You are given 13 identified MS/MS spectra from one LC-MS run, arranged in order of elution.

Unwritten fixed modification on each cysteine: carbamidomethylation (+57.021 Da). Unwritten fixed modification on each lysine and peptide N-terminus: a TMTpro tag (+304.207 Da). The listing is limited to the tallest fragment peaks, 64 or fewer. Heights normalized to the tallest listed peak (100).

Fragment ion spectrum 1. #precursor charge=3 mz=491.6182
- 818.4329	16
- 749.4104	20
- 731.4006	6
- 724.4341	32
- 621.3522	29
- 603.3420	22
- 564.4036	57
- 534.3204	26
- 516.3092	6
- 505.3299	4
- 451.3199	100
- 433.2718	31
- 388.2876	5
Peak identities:
451.32	y1
564.40	y2
724.43	y3
433.27	b1
621.35	b3
534.32	b2
603.34	b3-H2O
749.41	b4
516.31	b2-H2O
731.40	b4-H2O
Match: QTSQCLK
Conf.: 99%
Monoisotopic mass: 1471.8314 Da
Precursor error: +0.9 ppm
Intensity explained: 93%
Cleavages seen: 6 of 6
Stretches of unproven order: none

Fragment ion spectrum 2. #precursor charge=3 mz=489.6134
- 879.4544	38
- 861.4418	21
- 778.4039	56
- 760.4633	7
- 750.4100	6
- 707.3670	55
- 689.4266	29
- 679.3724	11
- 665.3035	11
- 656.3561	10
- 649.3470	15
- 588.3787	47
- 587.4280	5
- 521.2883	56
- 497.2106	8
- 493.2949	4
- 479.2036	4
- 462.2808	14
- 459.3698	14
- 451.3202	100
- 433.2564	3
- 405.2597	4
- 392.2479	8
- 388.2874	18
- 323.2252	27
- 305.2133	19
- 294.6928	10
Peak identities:
451.32	y1
778.40	b4
521.29	b2
707.37	b3
588.38	y2
879.45	b5
689.43	y3
861.44	b5-H2O
305.21	whole tag
679.37	a3
294.69	y2²⁺
392.25	b1
760.46	y4
750.41	a4
493.29	a2
Match: SEWATHK
Conf.: 99%
Monoisotopic mass: 1465.8175 Da
Precursor error: +0.6 ppm
Intensity explained: 78%
Cleavages seen: 6 of 6
Stretches of unproven order: none

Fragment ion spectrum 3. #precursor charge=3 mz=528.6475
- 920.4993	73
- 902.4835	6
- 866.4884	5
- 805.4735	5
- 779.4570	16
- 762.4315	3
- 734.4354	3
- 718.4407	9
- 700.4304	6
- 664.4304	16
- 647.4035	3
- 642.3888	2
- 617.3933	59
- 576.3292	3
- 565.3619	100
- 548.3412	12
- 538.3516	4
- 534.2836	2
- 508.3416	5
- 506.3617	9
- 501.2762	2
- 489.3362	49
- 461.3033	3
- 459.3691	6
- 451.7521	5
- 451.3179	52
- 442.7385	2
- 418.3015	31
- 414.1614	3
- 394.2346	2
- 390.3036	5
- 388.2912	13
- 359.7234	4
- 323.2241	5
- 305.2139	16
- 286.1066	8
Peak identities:
565.36	y2
920.50	b6
617.39	b3
451.32	y1
489.34	b2
418.30	b1
779.46	y4
664.43	y3
305.21	whole tag
548.34	y2-NH3
718.44	b4
700.43	b4-H2O
902.48	b6-H2O
805.47	b5
866.49	y5
390.30	a1
647.40	y3-NH3
762.43	y4-NH3
Match: LAQTSDVNK
Conf.: 99%
Monoisotopic mass: 1582.9176 Da
Precursor error: +2.0 ppm
Intensity explained: 85%
Cleavages seen: 8 of 8
Stretches of unproven order: none

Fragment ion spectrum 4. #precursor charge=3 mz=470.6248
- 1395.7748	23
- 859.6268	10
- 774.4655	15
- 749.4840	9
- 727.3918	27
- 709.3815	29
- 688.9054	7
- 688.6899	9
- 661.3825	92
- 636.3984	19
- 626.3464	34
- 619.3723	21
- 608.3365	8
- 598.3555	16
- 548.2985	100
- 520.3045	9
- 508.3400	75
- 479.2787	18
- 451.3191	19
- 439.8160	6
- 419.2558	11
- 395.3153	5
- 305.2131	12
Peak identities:
548.30	b2
661.38	b3
508.34	y2
619.37	y3-NH3
636.40	y3
451.32	y1
774.47	b4
305.21	whole tag
419.26	b1
520.30	a2
749.48	y4
Match: NEILQGK
Conf.: 99%
Monoisotopic mass: 1408.8535 Da
Precursor error: -0.7 ppm
Intensity explained: 67%
Cleavages seen: 6 of 6
Stretches of unproven order: none

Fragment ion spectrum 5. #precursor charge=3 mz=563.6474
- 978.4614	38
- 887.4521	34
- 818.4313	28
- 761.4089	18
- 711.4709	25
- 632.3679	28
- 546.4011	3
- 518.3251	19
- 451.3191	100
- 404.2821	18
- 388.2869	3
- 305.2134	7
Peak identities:
451.32	y1
978.46	b6
818.43	b5
632.37	b3
711.47	y3
518.33	b2
761.41	b4
404.28	b1
305.21	whole tag
Match: VNNEGCFIK
Conf.: 99%
Monoisotopic mass: 1687.9213 Da
Precursor error: -0.5 ppm
Intensity explained: 87%
Cleavages seen: 7 of 8
Stretches of unproven order: F7-I8

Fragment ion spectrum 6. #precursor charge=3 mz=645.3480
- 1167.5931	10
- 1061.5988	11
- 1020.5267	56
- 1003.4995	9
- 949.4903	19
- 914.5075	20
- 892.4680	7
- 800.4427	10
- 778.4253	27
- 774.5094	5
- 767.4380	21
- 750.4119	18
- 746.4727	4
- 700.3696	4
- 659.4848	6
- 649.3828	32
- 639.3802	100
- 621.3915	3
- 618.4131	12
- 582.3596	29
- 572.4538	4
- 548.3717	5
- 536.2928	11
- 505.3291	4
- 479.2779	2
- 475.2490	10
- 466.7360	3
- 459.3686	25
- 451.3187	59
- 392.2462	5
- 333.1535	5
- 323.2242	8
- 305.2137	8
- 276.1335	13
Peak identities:
639.38	y3
451.32	y1
1020.53	b8
649.38	b4
582.36	y2
778.43	b5
767.44	y4
914.51	y5
949.49	b7
750.41	y4-NH3
276.13	FQ internal
1167.59	b9
1003.50	b8-NH3
305.21	whole tag
892.47	b6
392.25	b1
333.15	FQG internal
621.39	a4
479.28	b2
Match: SSGIENGAFQGMK
Conf.: 99%
Monoisotopic mass: 1933.0224 Da
Precursor error: -0.1 ppm
Intensity explained: 79%
Cleavages seen: 11 of 12
Stretches of unproven order: G3-I4

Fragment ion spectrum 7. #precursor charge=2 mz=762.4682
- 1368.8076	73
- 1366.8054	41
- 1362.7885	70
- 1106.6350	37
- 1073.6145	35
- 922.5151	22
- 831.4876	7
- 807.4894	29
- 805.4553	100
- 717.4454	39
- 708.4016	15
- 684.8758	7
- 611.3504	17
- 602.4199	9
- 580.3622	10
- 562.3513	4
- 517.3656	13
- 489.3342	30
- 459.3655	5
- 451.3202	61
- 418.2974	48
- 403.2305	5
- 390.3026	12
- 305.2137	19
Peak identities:
451.32	y1
418.30	b1
717.45	b4
1106.64	y7
1073.61	b7
489.33	b2
807.49	y4
922.52	y5
305.21	whole tag
390.30	a1
580.36	y2
602.42	b3
831.49	b5
562.35	y2-H2O
Match: IAIDNLEK
Conf.: 99%
Monoisotopic mass: 1522.9216 Da
Precursor error: +0.2 ppm
Intensity explained: 51%
Cleavages seen: 7 of 7
Stretches of unproven order: none

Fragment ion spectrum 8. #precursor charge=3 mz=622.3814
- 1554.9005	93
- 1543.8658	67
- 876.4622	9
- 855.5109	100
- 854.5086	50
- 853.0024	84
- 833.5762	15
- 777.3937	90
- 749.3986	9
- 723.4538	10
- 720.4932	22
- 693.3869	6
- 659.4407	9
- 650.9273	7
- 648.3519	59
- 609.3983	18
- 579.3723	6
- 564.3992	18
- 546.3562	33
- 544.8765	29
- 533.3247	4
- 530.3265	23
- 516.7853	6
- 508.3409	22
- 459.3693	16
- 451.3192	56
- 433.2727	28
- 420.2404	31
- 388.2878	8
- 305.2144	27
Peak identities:
777.39	b4
648.35	b3
451.32	y1
420.24	b1
544.88	y7²⁺
305.21	whole tag
720.49	y4
564.40	y2
609.40	y8²⁺
833.58	y5
723.45	y10²⁺
749.40	a4
876.46	b5
516.79	b6²⁺
533.32	b2
Match: DLDEVRIGVLK
Conf.: 99%
Monoisotopic mass: 1864.1279 Da
Precursor error: -3.0 ppm
Intensity explained: 42%
Cleavages seen: 9 of 10
Stretches of unproven order: G8-V9

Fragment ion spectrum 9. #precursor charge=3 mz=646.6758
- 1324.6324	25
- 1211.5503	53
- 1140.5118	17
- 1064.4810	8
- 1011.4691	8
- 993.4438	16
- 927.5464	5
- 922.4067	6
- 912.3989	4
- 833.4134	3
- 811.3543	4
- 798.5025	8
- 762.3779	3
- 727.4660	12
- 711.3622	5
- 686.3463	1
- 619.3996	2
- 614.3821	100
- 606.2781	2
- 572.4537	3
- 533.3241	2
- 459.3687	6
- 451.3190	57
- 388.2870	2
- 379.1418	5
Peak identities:
614.38	y2
451.32	y1
1211.55	b7
1324.63	b8
727.47	y3
Match: YWPDDTEIYK
Conf.: 90%
Monoisotopic mass: 1937.0068 Da
Precursor error: -0.6 ppm
Intensity explained: 69%
Cleavages seen: 3 of 9
Stretches of unproven order: Y1-E7

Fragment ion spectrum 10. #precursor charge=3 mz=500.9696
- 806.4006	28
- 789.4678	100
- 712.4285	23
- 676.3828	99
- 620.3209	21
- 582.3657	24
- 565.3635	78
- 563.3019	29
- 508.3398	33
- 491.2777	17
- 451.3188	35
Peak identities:
789.47	b4
676.38	b3
565.36	y3
451.32	y1
508.34	y2
563.30	b2
712.43	y4
Match: EELLFGGK
Conf.: 99%
Monoisotopic mass: 1499.8845 Da
Precursor error: +1.7 ppm
Intensity explained: 82%
Cleavages seen: 6 of 7
Stretches of unproven order: E1-E2

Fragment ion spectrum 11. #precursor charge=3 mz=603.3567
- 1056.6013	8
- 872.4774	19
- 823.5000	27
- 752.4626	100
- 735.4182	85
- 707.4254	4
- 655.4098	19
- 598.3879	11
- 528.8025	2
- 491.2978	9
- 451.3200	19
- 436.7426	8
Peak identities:
752.46	y4
735.42	b3
823.50	y5
872.48	b4
655.41	y3
451.32	y1
598.39	y2
491.30	b1
436.74	b4²⁺
1056.60	b6
707.43	a3
528.80	b6²⁺
Match: WLMHLAPGFK
Conf.: 99%
Monoisotopic mass: 1807.0464 Da
Precursor error: +1.0 ppm
Intensity explained: 100%
Cleavages seen: 8 of 9
Stretches of unproven order: L2-M3

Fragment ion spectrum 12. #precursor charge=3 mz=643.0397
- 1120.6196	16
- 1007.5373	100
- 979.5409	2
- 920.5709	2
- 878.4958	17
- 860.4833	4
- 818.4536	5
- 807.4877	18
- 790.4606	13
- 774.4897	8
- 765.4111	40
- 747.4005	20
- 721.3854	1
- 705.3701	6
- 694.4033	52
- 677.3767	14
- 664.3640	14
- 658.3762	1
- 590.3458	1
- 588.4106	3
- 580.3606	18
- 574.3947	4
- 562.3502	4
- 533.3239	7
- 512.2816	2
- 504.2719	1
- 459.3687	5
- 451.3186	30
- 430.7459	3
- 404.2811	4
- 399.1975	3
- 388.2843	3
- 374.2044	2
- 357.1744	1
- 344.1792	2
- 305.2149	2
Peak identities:
1007.54	b6
694.40	y3
765.41	b4
451.32	y1
747.40	b4-H2O
807.49	y4
580.36	y2
878.50	b5
1120.62	b7
677.38	y3-NH3
664.36	b3
790.46	y4-NH3
533.32	b2
860.48	b5-H2O
562.35	y2-H2O
404.28	b1
305.21	whole tag
920.57	y5
979.54	a6
344.18	TLE internal
357.17	LNE internal
Match: VEMTLEILNEK
Conf.: 99%
Monoisotopic mass: 1926.0993 Da
Precursor error: -1.0 ppm
Intensity explained: 89%
Cleavages seen: 10 of 10
Stretches of unproven order: none

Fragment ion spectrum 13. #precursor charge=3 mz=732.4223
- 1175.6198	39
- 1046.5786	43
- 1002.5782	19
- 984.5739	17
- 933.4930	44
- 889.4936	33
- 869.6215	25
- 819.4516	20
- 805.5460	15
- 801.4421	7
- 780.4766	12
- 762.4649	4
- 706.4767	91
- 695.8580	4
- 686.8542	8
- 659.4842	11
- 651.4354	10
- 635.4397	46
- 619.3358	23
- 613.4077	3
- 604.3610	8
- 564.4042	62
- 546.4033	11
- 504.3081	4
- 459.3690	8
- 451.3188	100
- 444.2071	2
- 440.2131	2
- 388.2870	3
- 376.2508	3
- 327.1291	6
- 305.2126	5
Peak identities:
451.32	y1
706.48	y4
564.40	y2
635.44	y3
933.49	b6
1046.58	b7
1175.62	b8
619.34	b3
819.45	b5
805.55	y5
801.44	b5-H2O
305.21	whole tag
504.31	b2
376.25	b1
444.21	QDLS internal
Match: AQDLSNLENTVAALK
Conf.: 99%
Monoisotopic mass: 2194.2454 Da
Precursor error: -0.2 ppm
Intensity explained: 73%
Cleavages seen: 12 of 14
Stretches of unproven order: L4-S5, N9-T10
Apparently also in the isolation window: GIELGDIQSSIESIK/3 at m/z 733.09, with b3 604.36, y3 651.44, y4 780.48, b6 889.49, b7 1002.58

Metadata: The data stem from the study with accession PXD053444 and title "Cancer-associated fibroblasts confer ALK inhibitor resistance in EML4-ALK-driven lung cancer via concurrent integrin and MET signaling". Source organism: Homo sapiens. The study asks how cancer-associated fibroblasts make EML4-ALK-driven non-small cell lung cancer cells resistant to ALK kinase inhibitors. Cell-type-specific labelling with amino acid precursors (CTAP) was combined with TMTpro 16-plex expression proteomics to compare cancer cells in monoculture and in coculture with fibroblasts, treated with vehicle (DMSO) or an ALK inhibitor, with 4 replicates each. All runs here are high-pH fractions of one multiplexed pool. Enzyme: trypsin. Instrument of acquisition: Q Exactive.